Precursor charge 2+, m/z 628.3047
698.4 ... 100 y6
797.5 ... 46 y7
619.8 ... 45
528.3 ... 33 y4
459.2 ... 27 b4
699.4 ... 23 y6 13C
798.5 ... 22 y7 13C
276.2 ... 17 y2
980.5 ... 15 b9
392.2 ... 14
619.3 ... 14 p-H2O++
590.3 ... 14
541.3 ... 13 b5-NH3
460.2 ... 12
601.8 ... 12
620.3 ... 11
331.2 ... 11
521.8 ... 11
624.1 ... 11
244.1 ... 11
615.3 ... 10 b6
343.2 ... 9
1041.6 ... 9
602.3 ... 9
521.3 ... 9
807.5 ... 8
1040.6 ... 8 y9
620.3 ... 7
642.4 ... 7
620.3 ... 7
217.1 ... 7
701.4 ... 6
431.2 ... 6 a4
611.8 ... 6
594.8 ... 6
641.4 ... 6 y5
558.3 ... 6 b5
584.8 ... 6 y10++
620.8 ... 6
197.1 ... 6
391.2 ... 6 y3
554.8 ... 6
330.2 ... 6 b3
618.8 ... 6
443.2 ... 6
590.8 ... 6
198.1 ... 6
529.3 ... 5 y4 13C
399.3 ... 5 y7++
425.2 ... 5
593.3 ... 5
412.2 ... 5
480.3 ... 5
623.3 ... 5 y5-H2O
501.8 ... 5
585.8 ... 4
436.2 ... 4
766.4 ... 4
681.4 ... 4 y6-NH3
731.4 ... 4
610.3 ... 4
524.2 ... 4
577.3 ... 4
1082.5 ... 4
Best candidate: SQNEVGLHDTR
Estimated probability: 99%
Not ruled out: none found
Formula: C50H82N18O20
Precursor mass error: -0.3 ppm
Matched intensity: 53%
Bonds covered: 9 of 10
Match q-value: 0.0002
Neutral mass: 1254.595 Da
Termini: one end was not made by the enzyme
Residues the ladder does not order: T10-R11

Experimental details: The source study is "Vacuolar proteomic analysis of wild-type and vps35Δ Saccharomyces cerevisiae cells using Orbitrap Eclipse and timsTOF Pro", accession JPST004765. organism=Saccharomyces cerevisiae. Experimental condition: strain: BY4741; material: isolated vacuoles; genotype: wild type; time: stationary phase. Proteolytic enzyme: trypsin. MS2 resolution: low (0.5 m/z tolerance).